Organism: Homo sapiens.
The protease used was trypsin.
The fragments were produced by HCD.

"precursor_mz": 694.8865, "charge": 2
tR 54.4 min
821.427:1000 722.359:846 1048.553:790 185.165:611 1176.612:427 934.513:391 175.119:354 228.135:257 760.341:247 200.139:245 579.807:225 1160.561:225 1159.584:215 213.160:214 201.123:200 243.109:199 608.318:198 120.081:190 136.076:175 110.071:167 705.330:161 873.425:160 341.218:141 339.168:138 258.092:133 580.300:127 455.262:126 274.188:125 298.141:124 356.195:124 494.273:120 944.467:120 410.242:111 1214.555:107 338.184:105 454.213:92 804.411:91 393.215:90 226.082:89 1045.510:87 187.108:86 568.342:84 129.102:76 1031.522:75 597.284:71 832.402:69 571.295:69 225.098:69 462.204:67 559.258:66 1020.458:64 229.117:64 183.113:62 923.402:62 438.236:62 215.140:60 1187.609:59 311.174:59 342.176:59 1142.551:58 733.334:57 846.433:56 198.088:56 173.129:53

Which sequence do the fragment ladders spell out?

The precursor at m/z 694.8865 with charge 2+ has a neutral mass of 1387.758 Da.

Reading the y ions from the C-terminus, with water plus a proton (19.018) as the start:
y1 175.119: +156.101 = R
y2 274.188: +99.069 = V
y4 494.273: +220.085 = a gap consistent with G + Y
y5 608.318: +114.045 = N
y6 722.359: +114.041 = N
y7 821.427: +99.068 = V
y8 934.513: +113.086 = L/I
y9 1048.553: +114.040 = N
y10 1176.612: +128.059 = Q
Subtract the last y ion from the whole peptide (MH+): 212.15 = a gap consistent with L/I + V

Start at 1.007 (a proton) and follow the b series from the N-terminus:
b2 213.160: +212.153 = a gap consistent with L/I + V
b3 341.218: +128.058 = Q
b4 455.262: +114.044 = N
b5 568.342: +113.080 = L/I

So far the sequence reads <212.153>QNLVNN<220.085>VR, with masses in place of the unread parts. L = Leu or Ile.

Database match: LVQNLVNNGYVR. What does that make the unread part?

212.153 Da is LV, whose residues add up to 212.152.
220.085 Da is GY, whose residues add up to 220.085.
Its calculated mass is 1387.757 Da, and the precursor gives 1387.758.

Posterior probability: 99%
Matched peaks: 175.119 -> y1 | 274.188 -> y2 | 494.273 -> y4 | 608.318 -> y5 | 722.359 -> y6 | 821.427 -> y7 | 934.513 -> y8 | 1048.553 -> y9 | 1176.612 -> y10 | 213.160 -> b2 | 341.218 -> b3 | 455.262 -> b4 | 568.342 -> b5 | 705.330 -> y6-NH3 | 1031.522 -> y9-NH3 | 1159.584 -> y10-NH3 | 580.300 -> y10-NH3²⁺ | 438.236 -> b4-NH3 | 185.165 -> a2 | 200.139 -> int(VQ-CO) | 228.135 -> int(VQ) | 243.109 -> int(QN) | 342.176 -> int(VQN) | 356.195 -> int(QNL) | 136.076 -> Y immonium